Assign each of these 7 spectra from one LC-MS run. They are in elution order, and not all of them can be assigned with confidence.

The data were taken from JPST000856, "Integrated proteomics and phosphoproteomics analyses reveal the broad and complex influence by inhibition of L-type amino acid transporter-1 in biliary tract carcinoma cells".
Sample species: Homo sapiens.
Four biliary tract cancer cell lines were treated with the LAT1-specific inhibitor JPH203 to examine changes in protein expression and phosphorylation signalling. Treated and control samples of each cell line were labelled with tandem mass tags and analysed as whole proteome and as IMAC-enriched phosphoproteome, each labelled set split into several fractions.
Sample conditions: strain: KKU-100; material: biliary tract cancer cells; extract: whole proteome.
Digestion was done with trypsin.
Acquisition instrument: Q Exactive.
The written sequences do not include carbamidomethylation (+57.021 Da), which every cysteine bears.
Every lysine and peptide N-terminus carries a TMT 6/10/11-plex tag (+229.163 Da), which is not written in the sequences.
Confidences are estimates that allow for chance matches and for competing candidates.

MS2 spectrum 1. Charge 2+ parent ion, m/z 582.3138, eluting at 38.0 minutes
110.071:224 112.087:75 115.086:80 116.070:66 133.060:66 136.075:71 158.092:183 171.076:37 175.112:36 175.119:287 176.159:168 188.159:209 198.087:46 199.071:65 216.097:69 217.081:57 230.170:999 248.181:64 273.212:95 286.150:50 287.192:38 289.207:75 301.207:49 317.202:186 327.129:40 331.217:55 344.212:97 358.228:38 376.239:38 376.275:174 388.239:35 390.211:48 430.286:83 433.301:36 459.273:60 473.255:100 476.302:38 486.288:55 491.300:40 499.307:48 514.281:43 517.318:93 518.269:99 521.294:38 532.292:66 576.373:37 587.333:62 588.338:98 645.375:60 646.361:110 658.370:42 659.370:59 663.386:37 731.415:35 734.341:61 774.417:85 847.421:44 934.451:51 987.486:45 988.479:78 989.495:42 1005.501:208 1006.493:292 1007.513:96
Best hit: SISQ(deam)QSGAR
Estimated probability: 90%
Competing matches: SISQQ(deam)SGAR, 10%
Precursor error: -1.3 ppm
Backbone bonds with an ion: 6 of 8
Protein: Far upstream element-binding protein 1 (FUBP1, Q96AE4)
Residues: 401-409
Organism: Homo sapiens
Measured neutral mass: 1162.613 Da
Peak identities, assuming the first: imm R-NH3 112.087; y1-NH3+ 158.092; y1+ 175.119; internal SGA-H2O 198.087; internal SGA 216.097; whole tag 230.170; y3-NH3+ 286.150; a1+ 289.207; b1+ 317.202; y4+ 390.211; b2+ 430.286; b3-H2O+ 499.307; b3+ 517.318; y5+ 518.269; b4+ 646.361; y7+ 734.341; b5+ 774.417; y8+ 847.421; b8+ 989.495

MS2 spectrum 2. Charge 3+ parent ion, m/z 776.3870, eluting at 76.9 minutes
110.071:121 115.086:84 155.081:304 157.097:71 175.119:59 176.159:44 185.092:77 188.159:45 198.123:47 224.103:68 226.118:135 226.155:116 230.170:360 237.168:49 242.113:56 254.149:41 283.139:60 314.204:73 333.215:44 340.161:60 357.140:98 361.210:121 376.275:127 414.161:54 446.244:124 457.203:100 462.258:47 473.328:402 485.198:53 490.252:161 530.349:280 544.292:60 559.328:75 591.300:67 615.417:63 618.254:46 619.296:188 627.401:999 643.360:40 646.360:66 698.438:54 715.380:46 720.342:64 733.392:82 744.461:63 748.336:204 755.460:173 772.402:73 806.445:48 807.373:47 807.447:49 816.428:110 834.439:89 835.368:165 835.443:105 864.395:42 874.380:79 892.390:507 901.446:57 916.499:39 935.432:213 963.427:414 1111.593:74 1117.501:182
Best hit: MEEESGAPGVPSGN(deam)GAPGPK
Estimated probability: 85%
Competing matches: none
Precursor error: -5.4 ppm
Backbone bonds with an ion: 15 of 19
Protein: Heterogeneous nuclear ribonucleoprotein M (HNRNPM, P52272)
Residues: 18-37
Organism: Homo sapiens
Measured neutral mass: 2326.139 Da
Peak identities: internal PG 155.081; internal GV 157.097; internal PS 185.092; internal PSG-H2O 224.103; internal GAP 226.118; whole tag 230.170; y2++ 237.168; internal PSG 242.113; internal PGV 254.149; internal GAPG 283.139; y4++ 314.204; a1+ 333.215; internal PSGN(deam) 357.140; b1+ 361.210; y1+ 376.275; internal PSGN(deam)G 414.161; a2+ 462.258; y2+ 473.328; internal PSGN(deam)GA 485.198; b2+ 490.252; y3+ 530.349; a3+ 591.300; b3+ 619.296; y4+ 627.401; y5+ 698.438; a4+ 720.342; b4+ 748.336; y6+ 755.460; a5+ 807.373; b5+ 835.368; a6+ 864.395; b6-H2O+ 874.380; b6+ 892.390; a7+ 935.432; b7+ 963.427; y10+ 1111.593; b9+ 1117.501

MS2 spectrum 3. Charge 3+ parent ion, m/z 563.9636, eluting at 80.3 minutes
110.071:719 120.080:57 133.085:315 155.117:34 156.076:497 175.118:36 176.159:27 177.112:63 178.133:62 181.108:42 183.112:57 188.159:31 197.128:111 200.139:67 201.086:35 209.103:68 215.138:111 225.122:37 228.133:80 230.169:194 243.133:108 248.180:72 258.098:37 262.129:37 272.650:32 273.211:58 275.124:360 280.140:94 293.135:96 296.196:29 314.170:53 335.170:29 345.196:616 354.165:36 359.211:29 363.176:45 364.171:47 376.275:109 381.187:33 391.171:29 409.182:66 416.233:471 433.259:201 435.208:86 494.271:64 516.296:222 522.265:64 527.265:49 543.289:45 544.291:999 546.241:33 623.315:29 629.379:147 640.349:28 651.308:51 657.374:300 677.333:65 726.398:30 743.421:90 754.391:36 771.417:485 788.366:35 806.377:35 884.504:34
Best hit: N(deam)AQLNIELEAAHH
Estimated probability: 99%
Competing matches: none
Precursor error: +0.3 ppm
Backbone bonds with an ion: 11 of 12
Protein: Nicotinamide phosphoribosyltransferase (NAMPT, P43490)
Residues: 479-491
Organism: Homo sapiens
Measured neutral mass: 1688.869 Da
Peak identities: imm H 110.071; y1+ 156.076; internal AH-CO 181.108; internal LN-CO 200.139; internal EA 201.086; internal AH 209.103; internal IE-CO 215.138; internal IE-H2O 225.122; internal LN 228.133; whole tag 230.169; internal IE 243.133; y2-H2O+ 275.124; internal AAH 280.140; y2+ 293.135; internal LEA 314.170; b1+ 345.196; y3+ 364.171; internal EAAH 409.182; b2+ 416.233; y4+ 435.208; a3+ 516.296; b3-NH3+ 527.265; b3+ 544.291; y5-H2O+ 546.241; a4+ 629.379; b4-NH3+ 640.349; b4+ 657.374; y6+ 677.333; a5+ 743.421; b5-NH3+ 754.391; b5+ 771.417; y7-H2O+ 788.366; y7+ 806.377; b6+ 884.504

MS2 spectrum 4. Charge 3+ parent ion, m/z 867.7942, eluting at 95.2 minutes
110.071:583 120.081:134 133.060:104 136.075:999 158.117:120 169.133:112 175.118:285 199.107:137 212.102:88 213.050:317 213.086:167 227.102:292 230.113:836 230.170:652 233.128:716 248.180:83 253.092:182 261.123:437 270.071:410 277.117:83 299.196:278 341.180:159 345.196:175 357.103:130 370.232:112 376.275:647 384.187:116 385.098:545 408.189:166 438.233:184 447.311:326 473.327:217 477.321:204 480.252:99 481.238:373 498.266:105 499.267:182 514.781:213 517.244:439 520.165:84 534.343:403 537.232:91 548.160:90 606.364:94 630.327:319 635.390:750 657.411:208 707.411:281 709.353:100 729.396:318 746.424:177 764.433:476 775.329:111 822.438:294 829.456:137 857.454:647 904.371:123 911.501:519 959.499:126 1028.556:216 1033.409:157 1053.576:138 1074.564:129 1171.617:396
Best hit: ERVEAVN(deam)MAEGIIHDTETK
Estimated probability: 55%
Competing matches: none
Measured neutral mass: 2600.361 Da
Peak identities: imm H 110.071; whole tag 230.170; y1+ 376.275; y2+ 477.321; y6++ 480.252; b7++ 514.781; y3+ 606.364; y4+ 707.411; y5+ 822.438; y6+ 959.499; b7+ 1028.556

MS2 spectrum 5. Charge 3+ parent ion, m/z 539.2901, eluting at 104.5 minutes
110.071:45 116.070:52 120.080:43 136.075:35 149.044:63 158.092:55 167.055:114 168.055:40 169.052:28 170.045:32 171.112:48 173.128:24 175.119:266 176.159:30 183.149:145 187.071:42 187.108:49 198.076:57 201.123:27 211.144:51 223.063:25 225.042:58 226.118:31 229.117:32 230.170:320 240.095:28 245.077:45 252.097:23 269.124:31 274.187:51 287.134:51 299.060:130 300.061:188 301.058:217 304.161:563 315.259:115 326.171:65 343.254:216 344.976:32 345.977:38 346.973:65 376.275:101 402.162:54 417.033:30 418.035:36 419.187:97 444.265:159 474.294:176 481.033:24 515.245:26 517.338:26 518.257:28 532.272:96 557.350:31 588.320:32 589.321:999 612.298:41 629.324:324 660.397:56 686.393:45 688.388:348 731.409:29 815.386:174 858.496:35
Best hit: IMN(deam)VIGEPIDER
Estimated probability: 99%
Competing matches: none
Precursor error: -0.3 ppm
Backbone bonds with an ion: 11 of 11
Protein: ATP synthase F(1) complex subunit beta, mitochondrial (ATP5F1B, P06576)
Residues: 144-155
Organism: Homo sapiens
Measured neutral mass: 1614.848 Da
Peak identities: y1-NH3+ 158.092; internal IG 171.112; y1+ 175.119; internal PI-CO 183.149; internal GE 187.071; internal ID-CO 201.123; internal PI 211.144; internal ID 229.117; whole tag 230.170; internal DE 245.077; y2-NH3+ 287.134; y2+ 304.161; a1+ 315.259; internal PID 326.171; b1+ 343.254; y3-NH3+ 402.162; y3+ 419.187; b2+ 474.294; y4-NH3+ 515.245; y4+ 532.272; b3+ 589.321; y5-NH3+ 612.298; y5+ 629.324; a4+ 660.397; b4+ 688.388; y7+ 815.386; b6+ 858.496

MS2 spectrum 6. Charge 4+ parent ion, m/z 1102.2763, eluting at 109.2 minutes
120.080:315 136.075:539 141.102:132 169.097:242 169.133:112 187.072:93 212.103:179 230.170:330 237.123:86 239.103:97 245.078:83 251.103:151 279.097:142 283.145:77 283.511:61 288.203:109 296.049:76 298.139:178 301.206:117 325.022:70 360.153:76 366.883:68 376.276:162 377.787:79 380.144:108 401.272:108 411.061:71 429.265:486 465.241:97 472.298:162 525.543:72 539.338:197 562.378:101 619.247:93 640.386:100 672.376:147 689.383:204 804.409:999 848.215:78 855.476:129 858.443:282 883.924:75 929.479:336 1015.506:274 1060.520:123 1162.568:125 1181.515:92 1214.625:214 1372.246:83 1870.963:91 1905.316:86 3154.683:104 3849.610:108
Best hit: LEAEGEAMEDAAAPGDDRGGTQEPAPVPAEPFDNTTYK isolated at M+1
Estimated probability: 90%
Competing matches: none
Backbone bonds with an ion: 10 of 37
Protein: Isoform 2 of NADH dehydrogenase [ubiquinone] flavoprotein 3, mitochondrial (NDUFV3, P56181-2)
Residues: 400-437
Organism: Homo sapiens
Measured neutral mass: 4405.076 Da (M+1 peak)
Peak identities: imm F 120.080; imm Y 136.075; whole tag 230.170; internal EPA 298.139; internal PFD 360.153; y1+ 376.276; b2+ 472.298; y2+ 539.338; y3+ 640.386; b4+ 672.376; y5+ 855.476; b6+ 858.443; b7+ 929.479; b8+ 1060.520; y8+ 1214.625

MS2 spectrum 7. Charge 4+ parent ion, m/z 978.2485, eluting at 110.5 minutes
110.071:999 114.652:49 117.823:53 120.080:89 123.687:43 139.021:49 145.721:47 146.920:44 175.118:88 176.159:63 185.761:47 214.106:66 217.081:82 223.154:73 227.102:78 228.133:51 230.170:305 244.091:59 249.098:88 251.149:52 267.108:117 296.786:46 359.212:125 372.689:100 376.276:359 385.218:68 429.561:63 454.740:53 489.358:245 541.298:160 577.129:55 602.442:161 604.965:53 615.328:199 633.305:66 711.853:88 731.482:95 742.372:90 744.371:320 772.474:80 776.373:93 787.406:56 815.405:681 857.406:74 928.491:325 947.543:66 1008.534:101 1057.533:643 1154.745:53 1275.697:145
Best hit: EQQEAIEHIDEVQN(deam)EIDRLNEQASEEILK isolated at M+1
Estimated probability: 60%
Competing matches: EQQEAIEHIDEVQ(deam)NEIDRLNEQASEEILK isolated at M+1, 10%; EQQEAIEHIDEVQN(deam)EIDRLN(deam)EQASEEILK, 10%
Protein: Protein SET (SET, Q01105)
Residues: 40-68
Organism: Homo sapiens
Measured neutral mass: 3908.965 Da (M+1 peak)
Peak identities, assuming the first: imm H 110.071; internal SE 217.081; internal HI-CO 223.154; internal VQ 228.133; whole tag 230.170; internal QN(deam) 244.091; internal EH-H2O 249.098; internal HI 251.149; internal EH 267.108; b1+ 359.212; y1+ 376.276; internal IDR 385.218; y2+ 489.358; y3+ 602.442; b3+ 615.328; b10++ 711.853; y4+ 731.482; b4+ 744.371; b11++ 776.373; b5+ 815.405; b6+ 928.491; y15++ 1008.534; b7+ 1057.533; y9+ 1275.697